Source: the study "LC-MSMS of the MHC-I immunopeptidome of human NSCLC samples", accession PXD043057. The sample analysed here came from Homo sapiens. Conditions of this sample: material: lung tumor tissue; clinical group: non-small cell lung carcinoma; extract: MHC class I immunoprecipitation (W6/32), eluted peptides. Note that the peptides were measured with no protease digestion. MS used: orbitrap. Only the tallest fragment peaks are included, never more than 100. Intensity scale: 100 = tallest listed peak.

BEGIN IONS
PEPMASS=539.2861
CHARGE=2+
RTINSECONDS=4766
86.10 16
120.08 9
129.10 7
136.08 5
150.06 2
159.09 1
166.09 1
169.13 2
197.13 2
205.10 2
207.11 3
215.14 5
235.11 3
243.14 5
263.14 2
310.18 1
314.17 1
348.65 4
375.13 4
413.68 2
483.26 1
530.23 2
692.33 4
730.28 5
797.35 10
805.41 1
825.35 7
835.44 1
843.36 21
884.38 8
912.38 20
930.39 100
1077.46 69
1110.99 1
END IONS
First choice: IEALMEKPF
Match probability: 0.85
PTMs: none
Chemical formula: C50H80N10O14S
Theoretical neutral mass: 1076.5576 Da
Mass error: +0.0 ppm
Bond coverage: 4 of 8
Protein: Vacuolar protein sorting-associated protein 33A (VPS33A, Q96AX1)
Fragment annotation: 86.10 = L/I immonium, 120.08 = F immonium, 166.09 = y1, 215.14 = a2, 243.14 = b2, 263.14 = y2, 314.17 = b3, 835.44 = y7